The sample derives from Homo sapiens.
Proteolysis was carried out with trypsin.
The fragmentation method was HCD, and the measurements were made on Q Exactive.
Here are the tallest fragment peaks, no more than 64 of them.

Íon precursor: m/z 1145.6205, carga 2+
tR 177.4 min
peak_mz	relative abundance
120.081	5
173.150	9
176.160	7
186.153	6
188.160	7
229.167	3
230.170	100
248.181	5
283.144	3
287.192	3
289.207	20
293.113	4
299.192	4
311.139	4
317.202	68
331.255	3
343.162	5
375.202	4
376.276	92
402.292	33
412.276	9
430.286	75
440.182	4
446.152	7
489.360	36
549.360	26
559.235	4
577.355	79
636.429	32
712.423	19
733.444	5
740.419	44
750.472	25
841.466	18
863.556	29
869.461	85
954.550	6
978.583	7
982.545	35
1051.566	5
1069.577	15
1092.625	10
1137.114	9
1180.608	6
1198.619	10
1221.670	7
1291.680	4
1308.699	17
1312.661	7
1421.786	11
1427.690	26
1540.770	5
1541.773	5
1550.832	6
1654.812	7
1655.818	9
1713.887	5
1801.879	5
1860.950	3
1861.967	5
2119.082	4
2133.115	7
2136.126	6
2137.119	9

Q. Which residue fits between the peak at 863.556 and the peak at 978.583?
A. That is a gap of 115.027, so it matches aspartate (D) (residue mass 115.027).

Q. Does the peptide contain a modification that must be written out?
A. Reportable modification: yes; a TMT 6/10/11-plex tag on the N-terminus and a TMT 6/10/11-plex tag on K15.

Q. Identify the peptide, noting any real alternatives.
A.
* (+229.16)-SLFYELSENDLNFIK(+229.16) (secure, 99%)

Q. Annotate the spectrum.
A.
| m/z | ion |
|---|---|
| 230.170 | whole tag |
| 376.276 | y1 |
| 869.461 | b5 |
| 577.355 | b3 |
| 430.286 | b2 |
| 317.202 | b1 |
| 740.419 | b4 |
| 489.360 | y2 |
| 982.545 | b6 |
| 402.292 | a2 |
| 636.429 | y3 |
| 863.556 | y5 |
| 549.360 | a3 |
| 1427.690 | b10 |
| 750.472 | y4 |
| 289.207 | a1 |
| 712.423 | a4 |
| 841.466 | a5 |
| 1308.699 | y9 |
| 1069.577 | b7 |
| 1421.786 | y10 |
| 1092.625 | y7 |
| 1198.619 | b8 |
| 412.276 | b2-H2O |
| 1137.114 | p-NH3++ |
| 1655.818 | b12 isotope |
| 446.152 | SEND internal |
| 978.583 | y6 |
| 1312.661 | b9 |
| 1654.812 | b12 |
| 1221.670 | y8 |
| 954.550 | a6 |
| 1180.608 | b8-H2O |
| 1550.832 | y11 |
| 1541.773 | b11 isotope |
| 1540.770 | b11 |
| 733.444 | y4-NH3 |
| 1801.879 | b13 |
| 120.081 | imm(F) |
| 1713.887 | y12 |
| 343.162 | NDL internal |
| 1051.566 | b7-H2O |
| 1861.967 | y13 isotope |
| 1291.680 | y9-NH3 |
| 293.113 | YE internal |
| 440.182 | FYE internal |
| 311.139 | FY internal |
| 375.202 | LNF internal |
| 283.144 | FY-CO internal |
| 1860.950 | y13 |

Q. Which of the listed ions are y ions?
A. y1, y2, y3, y4, y5, y6, y7, y8, y9, y10, y11, y12 and y13.

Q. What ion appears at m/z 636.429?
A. Ion y3 is the peak at m/z 636.429: the last 3 residues (FIK), charge 1+.

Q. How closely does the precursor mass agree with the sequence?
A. The error is -1.5 ppm relative to the theoretical m/z of 1145.6222.

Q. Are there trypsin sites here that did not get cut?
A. No, none.